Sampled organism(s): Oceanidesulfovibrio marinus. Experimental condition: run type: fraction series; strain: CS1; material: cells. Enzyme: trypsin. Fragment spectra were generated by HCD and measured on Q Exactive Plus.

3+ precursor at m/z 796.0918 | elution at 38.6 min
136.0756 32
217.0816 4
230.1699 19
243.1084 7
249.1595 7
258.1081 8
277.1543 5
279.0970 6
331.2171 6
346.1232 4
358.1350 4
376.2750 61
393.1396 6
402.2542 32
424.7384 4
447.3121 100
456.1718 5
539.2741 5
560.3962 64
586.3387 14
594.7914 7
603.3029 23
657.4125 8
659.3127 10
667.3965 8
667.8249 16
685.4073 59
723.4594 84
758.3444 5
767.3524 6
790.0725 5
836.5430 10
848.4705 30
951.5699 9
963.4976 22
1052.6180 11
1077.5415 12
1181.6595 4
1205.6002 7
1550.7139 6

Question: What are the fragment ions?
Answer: y1 = 376.2750 | y2 = 447.3121 | y3 = 560.3962 | y4 = 723.4594 | y5 = 836.5430 | y6 = 951.5699 | y7 = 1052.6180 | y8 = 1181.6595 | b1 = 331.2171 | b2 = 402.2542 | b4 = 586.3387 | b5 = 685.4073 | b6 = 848.4705 | b7 = 963.4976 | b8 = 1077.5415 | b9 = 1205.6002 | b12 = 1550.7139 | b5-18 = 667.3965 | a5 = 657.4125 | internal TD = 217.0816 | internal NQ = 243.1084 | internal IY-28 = 249.1595 | internal QE = 258.1081 | internal IY = 277.1543 | internal YD = 279.0970 | internal ETD = 346.1232 | internal DNQ = 358.1350 | internal YDN = 393.1396 | Y immonium = 136.0756 | cleaved tag = 230.1699

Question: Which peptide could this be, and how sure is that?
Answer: [TMT6plex]-TAPSVYDNQETDIYIAK[TMT6plex] (confidence 99%)

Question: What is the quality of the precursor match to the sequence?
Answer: Referenced to the computed m/z of 796.0896, the error is +2.8 ppm.

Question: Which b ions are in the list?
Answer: b1, b2, b4, b5, b6, b7, b8, b9 and b12.

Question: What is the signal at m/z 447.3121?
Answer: Ion: y2. m/z: 447.3121. Corresponds to the last 2 residues (AK), charge 1+.

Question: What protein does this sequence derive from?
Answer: SagB/ThcOx family dehydrogenase (E8L03_10665, A0ABX6NFL2), residues 82 to 98; the same sequence is also encoded elsewhere (other genes: 1).